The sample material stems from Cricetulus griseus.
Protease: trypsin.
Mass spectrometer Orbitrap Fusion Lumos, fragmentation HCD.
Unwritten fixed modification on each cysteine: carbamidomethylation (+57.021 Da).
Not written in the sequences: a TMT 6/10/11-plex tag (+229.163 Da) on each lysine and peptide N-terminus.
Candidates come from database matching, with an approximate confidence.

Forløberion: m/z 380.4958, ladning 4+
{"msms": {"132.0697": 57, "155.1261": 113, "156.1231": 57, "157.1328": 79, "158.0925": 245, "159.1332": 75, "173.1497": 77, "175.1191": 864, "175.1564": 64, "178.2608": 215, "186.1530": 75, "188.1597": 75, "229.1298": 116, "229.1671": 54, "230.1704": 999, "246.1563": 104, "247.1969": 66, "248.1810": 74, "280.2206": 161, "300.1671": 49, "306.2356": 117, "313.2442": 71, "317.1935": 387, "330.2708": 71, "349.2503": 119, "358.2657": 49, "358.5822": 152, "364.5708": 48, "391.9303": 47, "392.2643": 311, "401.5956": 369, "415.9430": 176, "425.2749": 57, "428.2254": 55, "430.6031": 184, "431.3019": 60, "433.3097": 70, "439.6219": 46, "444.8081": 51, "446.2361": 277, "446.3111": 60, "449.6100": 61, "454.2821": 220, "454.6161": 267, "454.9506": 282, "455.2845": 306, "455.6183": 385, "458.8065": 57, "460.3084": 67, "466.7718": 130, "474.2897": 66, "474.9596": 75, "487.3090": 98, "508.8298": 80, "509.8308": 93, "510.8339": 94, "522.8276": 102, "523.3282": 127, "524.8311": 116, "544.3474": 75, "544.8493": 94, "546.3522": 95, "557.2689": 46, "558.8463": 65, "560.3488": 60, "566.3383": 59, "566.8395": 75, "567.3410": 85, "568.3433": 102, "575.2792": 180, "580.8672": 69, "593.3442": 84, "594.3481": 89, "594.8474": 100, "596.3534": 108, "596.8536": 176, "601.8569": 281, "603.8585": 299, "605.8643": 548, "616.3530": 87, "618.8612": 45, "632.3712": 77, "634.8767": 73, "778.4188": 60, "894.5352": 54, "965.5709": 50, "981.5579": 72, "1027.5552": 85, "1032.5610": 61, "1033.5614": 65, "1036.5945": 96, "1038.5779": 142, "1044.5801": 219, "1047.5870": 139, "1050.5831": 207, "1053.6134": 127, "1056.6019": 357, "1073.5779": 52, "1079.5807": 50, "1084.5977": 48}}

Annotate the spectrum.
y1-NH3 158.09; y1 175.12; y2-NH3 229.13; cleaved tag 230.17; y2 246.16; y3-NH3 300.17; y3 317.19; b3(3+) 358.58; b4(3+) 401.60; b5(3+) 425.27; y4-H2O 428.23; y4 446.24; y6(2+) 466.77; y5-H2O 557.27; y5 575.28; int KEE 616.35

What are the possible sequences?
KKEEAAR
ID confidence: secure, 99%